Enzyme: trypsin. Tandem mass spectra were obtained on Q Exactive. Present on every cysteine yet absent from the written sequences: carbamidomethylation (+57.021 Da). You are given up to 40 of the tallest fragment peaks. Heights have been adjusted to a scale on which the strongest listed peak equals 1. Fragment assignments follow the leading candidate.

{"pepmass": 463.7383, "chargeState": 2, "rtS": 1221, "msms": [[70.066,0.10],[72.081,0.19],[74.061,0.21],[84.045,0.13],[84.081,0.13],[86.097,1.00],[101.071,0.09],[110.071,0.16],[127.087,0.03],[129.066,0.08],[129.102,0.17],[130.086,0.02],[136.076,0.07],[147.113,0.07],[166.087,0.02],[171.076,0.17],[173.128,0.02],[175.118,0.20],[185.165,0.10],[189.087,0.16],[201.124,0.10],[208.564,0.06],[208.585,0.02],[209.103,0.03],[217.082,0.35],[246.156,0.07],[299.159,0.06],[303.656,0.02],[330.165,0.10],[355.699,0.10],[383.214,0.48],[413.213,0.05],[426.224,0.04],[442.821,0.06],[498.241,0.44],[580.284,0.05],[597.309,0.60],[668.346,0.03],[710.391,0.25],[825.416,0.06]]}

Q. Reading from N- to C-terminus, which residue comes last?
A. That is arginine (R).

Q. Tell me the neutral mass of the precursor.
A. The m/z less the proton mass (1.00728), all multiplied by 2, is 925.462 Da.

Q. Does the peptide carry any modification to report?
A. No, there is none to report.

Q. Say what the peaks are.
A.
| m/z | ion |
|---|---|
| 86.097 | Imm-L/I |
| 597.309 | y5 |
| 383.214 | y3 |
| 498.241 | y4 |
| 217.082 | b2 |
| 710.391 | y6 |
| 74.061 | a1 |
| 175.118 | y1 |
| 72.081 | Imm-V |
| 110.071 | Imm-H |
| 189.087 | a2 |
| 355.699 | y6²⁺ |
| 330.165 | b3 |
| 246.156 | y2 |
| 299.159 | y5²⁺ |
| 825.416 | y7 |
| 580.284 | y5-NH3 |
| 413.213 | y7²⁺ |
| 209.103 | int. HA |

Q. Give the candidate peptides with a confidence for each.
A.
- TDIVDHAR (99%)